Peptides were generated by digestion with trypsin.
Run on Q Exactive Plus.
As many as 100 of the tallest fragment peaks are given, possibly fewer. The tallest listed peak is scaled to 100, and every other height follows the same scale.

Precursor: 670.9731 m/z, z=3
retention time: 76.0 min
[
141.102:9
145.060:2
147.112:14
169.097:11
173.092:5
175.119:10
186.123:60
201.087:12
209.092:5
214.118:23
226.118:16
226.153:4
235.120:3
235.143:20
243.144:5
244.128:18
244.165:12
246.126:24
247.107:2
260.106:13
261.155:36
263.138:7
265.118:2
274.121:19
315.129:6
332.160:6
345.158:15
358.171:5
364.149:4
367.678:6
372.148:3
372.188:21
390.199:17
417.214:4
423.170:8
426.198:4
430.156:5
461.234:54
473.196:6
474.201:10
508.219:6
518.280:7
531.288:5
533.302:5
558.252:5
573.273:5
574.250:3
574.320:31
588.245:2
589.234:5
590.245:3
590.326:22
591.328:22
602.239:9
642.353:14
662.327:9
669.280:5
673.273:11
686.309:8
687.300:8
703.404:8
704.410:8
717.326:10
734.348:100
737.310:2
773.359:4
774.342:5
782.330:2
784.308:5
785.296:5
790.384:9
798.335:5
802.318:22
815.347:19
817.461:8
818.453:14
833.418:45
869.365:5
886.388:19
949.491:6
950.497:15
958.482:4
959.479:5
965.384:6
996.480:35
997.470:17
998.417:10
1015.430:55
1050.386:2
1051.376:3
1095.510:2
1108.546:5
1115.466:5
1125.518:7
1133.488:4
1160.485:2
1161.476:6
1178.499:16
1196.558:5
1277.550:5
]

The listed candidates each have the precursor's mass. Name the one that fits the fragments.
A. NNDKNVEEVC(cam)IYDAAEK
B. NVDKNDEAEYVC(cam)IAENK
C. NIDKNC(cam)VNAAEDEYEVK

Candidate B, NVDKNDEAEYVC(cam)IAENK.

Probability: 99%
Assignments: 734.35 y6; 186.12 a2; 1015.43 b9; 461.23 y4; 833.42 y7; 261.16 y2; 996.48 y8; 574.32 y5; 246.13 int(C(cam)I-CO); 214.12 b2; 372.19 y3-H2O; 235.14 int(YV-CO); 886.39 b8; 815.35 b7; 274.12 int(C(cam)I); 244.13 y2-NH3; 390.20 y3; 1178.50 b10; 345.16 int(C(cam)IA); 147.11 y1; 260.11 int(VC(cam)); 201.09 int(EA); 474.20 int(C(cam)IAE); 717.33 y6-NH3; 423.17 int(YVC(cam)); 686.31 b6; 1125.52 y9; 263.14 int(YV); 1161.48 b10-NH3; 473.20 int(DKND); 367.68 y6^2; 508.22 b9^2; 315.13 int(AEN); 243.14 y2-H2O; 173.09 int(EA-CO); 1277.55 b11; 1196.56 y10; 430.16 int(NDEA); 669.28 b6-NH3; 869.37 b8-NH3; 358.17 int(DKN); 364.15 int(AEY); 417.21 y7^2; 1160.49 b10-H2O